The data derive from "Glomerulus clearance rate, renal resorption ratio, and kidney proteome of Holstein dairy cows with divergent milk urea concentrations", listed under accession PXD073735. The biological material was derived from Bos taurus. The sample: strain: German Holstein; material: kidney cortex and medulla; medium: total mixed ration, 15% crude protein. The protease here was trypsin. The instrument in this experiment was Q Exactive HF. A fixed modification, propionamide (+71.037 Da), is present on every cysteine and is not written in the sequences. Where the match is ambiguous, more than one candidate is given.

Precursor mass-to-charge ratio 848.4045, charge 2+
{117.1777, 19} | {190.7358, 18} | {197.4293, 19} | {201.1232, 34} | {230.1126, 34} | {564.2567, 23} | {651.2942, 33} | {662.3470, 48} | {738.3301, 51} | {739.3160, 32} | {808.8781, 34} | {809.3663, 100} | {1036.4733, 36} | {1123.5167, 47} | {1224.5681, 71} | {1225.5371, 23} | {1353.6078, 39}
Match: AASLETSNLASSSNSEK
Confidence: near certain
Precursor mass error: -0.8 ppm | Intensity explained: 71% | Bonds covered: 9 of 16 | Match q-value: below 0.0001 | From protein: UBX domain-containing protein 4 (UBXN4, Q3ZBU9) | Protein positions: 446-462 | Neutral mass: 1694.794 Da | Residues the ladder does not order: A1-S3, N8-L9, S13-K17
Marked peaks:
mz,ion
564.2567,y5+
651.2942,y6+
738.3301,y7+
809.3663,y8+
1036.4733,y10+
1123.5167,y11+
1224.5681,y12+
1353.6078,y13+
230.1126,b3+
201.1232,internal SL